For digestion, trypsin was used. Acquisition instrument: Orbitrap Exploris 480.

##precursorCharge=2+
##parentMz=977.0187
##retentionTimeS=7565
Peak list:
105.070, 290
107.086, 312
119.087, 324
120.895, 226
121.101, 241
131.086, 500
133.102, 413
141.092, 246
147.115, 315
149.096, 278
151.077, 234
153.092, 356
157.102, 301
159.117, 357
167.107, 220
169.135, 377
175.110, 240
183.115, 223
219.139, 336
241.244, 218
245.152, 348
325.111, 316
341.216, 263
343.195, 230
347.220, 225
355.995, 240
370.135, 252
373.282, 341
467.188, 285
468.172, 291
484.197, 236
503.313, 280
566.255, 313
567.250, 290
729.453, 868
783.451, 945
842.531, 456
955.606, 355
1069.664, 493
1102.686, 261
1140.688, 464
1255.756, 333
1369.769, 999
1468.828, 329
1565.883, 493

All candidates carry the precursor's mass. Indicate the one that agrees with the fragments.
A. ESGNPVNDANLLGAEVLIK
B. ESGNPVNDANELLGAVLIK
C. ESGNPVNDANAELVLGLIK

A, namely ESGNPVNDANLLGAEVLIK. A count of matched b and y ions gives 11 for A, 9 for B and 9 for C.

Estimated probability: 99%
Peak labels: 147.115 (y(1)+), 341.216 (NLL internal), 370.135 (b(4)-H2O+), 373.282 (y(3)+), 467.188 (b(5)-H2O+), 468.172 (b(5)-NH3+), 566.255 (b(6)-H2O+), 567.250 (b(6)-NH3+), 729.453 (y(7)+), 783.451 (y(15)++), 842.531 (y(8)+), 955.606 (y(9)+), 1069.664 (y(10)+), 1140.688 (y(11)+), 1369.769 (y(13)+), 1468.828 (y(14)+), 1565.883 (y(15)+)